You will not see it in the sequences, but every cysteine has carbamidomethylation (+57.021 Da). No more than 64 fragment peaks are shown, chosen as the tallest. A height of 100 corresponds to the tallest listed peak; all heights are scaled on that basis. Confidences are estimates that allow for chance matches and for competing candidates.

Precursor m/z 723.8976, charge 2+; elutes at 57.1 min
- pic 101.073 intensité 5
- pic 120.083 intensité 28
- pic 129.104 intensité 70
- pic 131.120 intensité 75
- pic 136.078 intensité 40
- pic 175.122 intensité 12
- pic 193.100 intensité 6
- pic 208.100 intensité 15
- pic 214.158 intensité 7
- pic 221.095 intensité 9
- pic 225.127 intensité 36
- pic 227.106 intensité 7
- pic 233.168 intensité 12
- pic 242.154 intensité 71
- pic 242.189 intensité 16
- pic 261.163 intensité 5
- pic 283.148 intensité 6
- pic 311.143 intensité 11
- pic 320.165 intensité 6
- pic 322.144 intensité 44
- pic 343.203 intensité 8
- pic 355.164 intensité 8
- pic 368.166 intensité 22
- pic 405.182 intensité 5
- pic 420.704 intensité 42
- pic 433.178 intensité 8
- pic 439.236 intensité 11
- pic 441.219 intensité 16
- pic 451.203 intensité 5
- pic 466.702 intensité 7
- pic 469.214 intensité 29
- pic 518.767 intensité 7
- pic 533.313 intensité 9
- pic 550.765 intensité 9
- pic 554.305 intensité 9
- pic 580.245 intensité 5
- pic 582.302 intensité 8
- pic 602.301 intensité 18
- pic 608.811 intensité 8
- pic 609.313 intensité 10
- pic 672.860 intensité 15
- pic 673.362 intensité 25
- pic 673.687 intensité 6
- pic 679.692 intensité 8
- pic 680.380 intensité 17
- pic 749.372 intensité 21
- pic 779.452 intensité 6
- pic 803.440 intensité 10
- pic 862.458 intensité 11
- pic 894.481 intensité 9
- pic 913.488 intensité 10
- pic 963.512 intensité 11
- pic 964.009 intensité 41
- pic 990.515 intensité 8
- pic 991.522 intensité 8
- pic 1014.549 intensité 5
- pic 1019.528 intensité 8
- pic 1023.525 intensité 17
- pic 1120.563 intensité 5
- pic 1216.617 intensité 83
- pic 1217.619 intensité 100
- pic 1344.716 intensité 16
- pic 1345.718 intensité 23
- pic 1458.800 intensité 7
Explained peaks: {"y1 +R": 175.122, "y8": 1014.549, "b2 +GY": 221.095, "b3 +V": 320.165, "a2": 193.100, "imm(Y)": 136.078}
ID: GYVLWDNTPIIR [0.80]

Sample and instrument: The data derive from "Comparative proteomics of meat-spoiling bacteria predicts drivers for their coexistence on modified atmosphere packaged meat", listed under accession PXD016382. Experimental condition: material: bacterial cells; medium: meat simulation medium; time: exponential growth phase. Protease used: trypsin. Tandem mass spectra were obtained on Q Exactive HF-X by means of HCD fragmentation.